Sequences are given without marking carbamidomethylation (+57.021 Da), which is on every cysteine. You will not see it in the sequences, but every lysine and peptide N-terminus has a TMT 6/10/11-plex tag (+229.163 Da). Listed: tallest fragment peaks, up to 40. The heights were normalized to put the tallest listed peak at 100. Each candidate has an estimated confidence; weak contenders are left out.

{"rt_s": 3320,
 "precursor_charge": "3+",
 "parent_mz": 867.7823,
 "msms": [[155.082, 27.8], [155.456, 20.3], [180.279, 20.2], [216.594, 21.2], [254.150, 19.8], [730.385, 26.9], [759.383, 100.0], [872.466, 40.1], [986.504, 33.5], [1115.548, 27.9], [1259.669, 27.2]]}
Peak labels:
y7 730.385
y12 1259.669
b5 759.383
b6 872.466
b7 986.504
b8 1115.548
internal-PG 155.082
internal-PGV 254.150
Peptide call: GTNQELNEVQPGVYIGDIQAAR
Estimated confidence: fairly confident, 90%
PTMs: only the fixed ones; Chemical formula: C109[13C]4H182N31[15N]O38; Theoretical neutral mass: 2600.3397 Da; Error: -5.6 ppm; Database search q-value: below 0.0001; Observed mass: 2600.325 Da

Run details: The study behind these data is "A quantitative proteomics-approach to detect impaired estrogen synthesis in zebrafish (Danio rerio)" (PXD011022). Source organism: Danio rerio. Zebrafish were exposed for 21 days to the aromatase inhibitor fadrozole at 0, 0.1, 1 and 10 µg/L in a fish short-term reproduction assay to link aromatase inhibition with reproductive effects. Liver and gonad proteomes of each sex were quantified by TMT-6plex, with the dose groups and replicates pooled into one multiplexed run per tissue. Sample details: material: testis; time: 21 days exposure. The peptides result from digestion with trypsin. These spectra were measured on Q Exactive.